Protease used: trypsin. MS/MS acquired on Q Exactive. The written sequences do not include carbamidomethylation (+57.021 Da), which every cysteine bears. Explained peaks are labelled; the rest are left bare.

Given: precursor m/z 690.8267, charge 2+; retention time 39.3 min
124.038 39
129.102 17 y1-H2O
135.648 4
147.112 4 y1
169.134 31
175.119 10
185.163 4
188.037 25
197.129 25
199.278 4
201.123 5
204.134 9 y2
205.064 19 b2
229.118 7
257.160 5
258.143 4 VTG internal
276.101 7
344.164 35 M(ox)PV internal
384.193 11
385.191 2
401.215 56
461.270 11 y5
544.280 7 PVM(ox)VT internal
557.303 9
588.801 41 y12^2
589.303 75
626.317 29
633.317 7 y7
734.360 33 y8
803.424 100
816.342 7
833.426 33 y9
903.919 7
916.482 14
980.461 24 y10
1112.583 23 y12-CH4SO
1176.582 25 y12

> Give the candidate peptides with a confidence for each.
GM(ox)PVM(ox)VTGDTGVGK
Estimated probability: 99%

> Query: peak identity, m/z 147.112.
The peak at m/z 147.112 is the ion y1, which here means the last residue (K), charge 1+.

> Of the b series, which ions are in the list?
b2.

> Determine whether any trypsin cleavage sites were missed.
Zero missed sites.

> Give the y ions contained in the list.
y1, y2, y5, y7, y8, y9, y10 and y12.